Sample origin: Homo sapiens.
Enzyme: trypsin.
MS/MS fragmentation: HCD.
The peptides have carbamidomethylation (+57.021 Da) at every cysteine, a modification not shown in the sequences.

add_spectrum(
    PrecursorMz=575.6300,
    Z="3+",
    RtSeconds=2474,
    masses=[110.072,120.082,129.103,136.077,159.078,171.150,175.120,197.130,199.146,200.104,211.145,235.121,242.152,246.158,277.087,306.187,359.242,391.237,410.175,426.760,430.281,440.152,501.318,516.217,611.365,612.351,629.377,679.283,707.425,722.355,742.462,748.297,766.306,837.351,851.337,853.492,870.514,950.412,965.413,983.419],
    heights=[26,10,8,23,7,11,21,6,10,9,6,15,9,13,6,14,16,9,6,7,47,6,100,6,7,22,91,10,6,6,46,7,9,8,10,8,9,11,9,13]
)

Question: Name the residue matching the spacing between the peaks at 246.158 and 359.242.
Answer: The residue mass of leucine or isoleucine (L/I) is 113.084, which matches the gap of 113.084.

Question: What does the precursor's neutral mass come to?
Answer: Using (m/z − 1.00728) × 3, the mass is 1723.868 Da.

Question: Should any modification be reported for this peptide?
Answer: Affirmative: oxidation on M3.

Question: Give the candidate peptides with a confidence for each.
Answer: EKM[+15.9949]EYSAQLQAALAR, 99%

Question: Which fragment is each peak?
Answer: {"Y immonium": 136.077, "SA internal": 159.078, "y1": 175.120, "AQ internal": 200.104, "QL internal": 242.152, "y2": 246.158, "M[+15.9949]E internal": 277.087, "y3": 359.242, "y4": 430.281, "M[+15.9949]EY internal": 440.152, "y5": 501.318, "b4-H2O": 516.217, "y6-NH3": 612.351, "y6": 629.377, "b5-H2O": 679.283, "y7": 742.462, "b6-H2O": 766.306, "b7-H2O": 837.351, "y8-NH3": 853.492, "y8": 870.514, "b8-H2O": 965.413, "b8": 983.419}

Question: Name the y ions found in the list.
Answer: y1, y2, y3, y4, y5, y6, y7 and y8.